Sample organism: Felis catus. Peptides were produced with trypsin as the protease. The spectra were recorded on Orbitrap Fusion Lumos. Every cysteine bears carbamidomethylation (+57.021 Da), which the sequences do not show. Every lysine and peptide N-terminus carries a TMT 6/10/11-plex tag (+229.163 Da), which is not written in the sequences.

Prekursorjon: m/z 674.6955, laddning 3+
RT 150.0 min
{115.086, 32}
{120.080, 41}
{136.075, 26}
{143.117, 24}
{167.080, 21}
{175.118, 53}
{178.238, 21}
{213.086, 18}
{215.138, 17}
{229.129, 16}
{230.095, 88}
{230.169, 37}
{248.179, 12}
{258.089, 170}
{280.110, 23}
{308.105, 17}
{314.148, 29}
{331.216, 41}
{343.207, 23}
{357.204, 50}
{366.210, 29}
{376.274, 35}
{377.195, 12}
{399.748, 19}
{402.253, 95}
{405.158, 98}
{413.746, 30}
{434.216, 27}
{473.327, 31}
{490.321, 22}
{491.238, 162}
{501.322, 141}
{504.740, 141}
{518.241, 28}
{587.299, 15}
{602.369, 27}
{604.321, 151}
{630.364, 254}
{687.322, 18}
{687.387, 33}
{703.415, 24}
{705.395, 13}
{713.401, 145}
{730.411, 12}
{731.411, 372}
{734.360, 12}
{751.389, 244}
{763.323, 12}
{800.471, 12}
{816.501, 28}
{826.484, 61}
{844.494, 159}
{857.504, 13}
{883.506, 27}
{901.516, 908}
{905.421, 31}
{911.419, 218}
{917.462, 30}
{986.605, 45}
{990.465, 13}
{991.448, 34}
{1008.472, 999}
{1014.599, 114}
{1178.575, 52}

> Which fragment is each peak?
y1 +R at 175.118 | y3 +MA at 377.195 | y4 +G at 434.216 | y5 +G at 491.238 | y6 +L at 604.321 | y7 +F at 751.389 | y8 +C at 911.419 | y9 +P at 1008.472 | y9 2+ at 504.740 | y11 +GI at 1178.575 | b1 +T at 331.216 | b2 +A at 402.253 | b3 +V at 501.322 | b4 +E at 630.364 | b5 +T at 731.411 | b6 +L at 844.494 | b7 +G at 901.516 | b8 +I at 1014.599 | y2-NH3 at 229.129 | y6-NH3 at 587.299 | y7-NH3 at 734.360 | y9-NH3 at 991.448 | b5-H2O at 713.401 | b6-H2O at 826.484 | b7-H2O at 883.506 | a3 at 473.327 | a4 at 602.369 | a5 at 703.415 | a6 at 816.501 | a8 at 986.605 | int(TL) at 215.138 | int(PC-CO) at 230.095 | int(PC) at 258.089 | int(CF-CO) at 280.110 | int(CF) at 308.105 | int(PCF) at 405.158 | int(IPCF) at 518.241 | imm F at 120.080 | cleaved tag at 230.169

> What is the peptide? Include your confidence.
TAVETLGIPCFLGGMAR (prob. 0.99)